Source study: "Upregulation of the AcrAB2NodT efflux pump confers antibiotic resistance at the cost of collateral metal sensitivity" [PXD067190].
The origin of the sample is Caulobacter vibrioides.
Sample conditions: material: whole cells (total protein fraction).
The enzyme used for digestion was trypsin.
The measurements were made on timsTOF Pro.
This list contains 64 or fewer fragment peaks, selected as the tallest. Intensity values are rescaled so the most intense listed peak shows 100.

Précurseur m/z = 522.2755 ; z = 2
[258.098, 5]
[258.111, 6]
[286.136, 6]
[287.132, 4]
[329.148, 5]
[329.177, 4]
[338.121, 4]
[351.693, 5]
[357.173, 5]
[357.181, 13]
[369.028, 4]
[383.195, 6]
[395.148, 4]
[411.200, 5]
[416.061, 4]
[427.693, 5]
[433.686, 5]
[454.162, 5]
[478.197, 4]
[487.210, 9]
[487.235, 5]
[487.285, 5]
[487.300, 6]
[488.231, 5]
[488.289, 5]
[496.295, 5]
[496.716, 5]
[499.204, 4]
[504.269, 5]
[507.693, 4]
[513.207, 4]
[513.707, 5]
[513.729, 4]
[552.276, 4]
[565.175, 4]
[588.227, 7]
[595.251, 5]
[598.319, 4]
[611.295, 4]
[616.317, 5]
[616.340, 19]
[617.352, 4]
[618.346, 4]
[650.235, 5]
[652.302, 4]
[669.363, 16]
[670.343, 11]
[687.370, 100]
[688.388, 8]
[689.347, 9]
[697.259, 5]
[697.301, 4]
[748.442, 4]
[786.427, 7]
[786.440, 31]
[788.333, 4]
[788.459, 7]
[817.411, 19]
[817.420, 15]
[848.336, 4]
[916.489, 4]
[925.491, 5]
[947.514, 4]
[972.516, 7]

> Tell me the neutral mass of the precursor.
1042.536 Da, obtained as 2 × (m/z − 1.00728).

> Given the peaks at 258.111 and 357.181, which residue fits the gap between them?
Observed 99.070, residue mass 99.068, matched to valine (V).

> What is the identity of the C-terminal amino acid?
R (arginine).

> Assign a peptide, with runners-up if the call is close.
AGEVAELAQR (high)

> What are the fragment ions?
258.111 b3 | 357.181 b4 | 487.300 y4 | 598.319 y5-H2O | 616.340 y5 | 669.363 y6-H2O | 670.343 b7 | 687.370 y6 | 786.440 y7 | 972.516 y9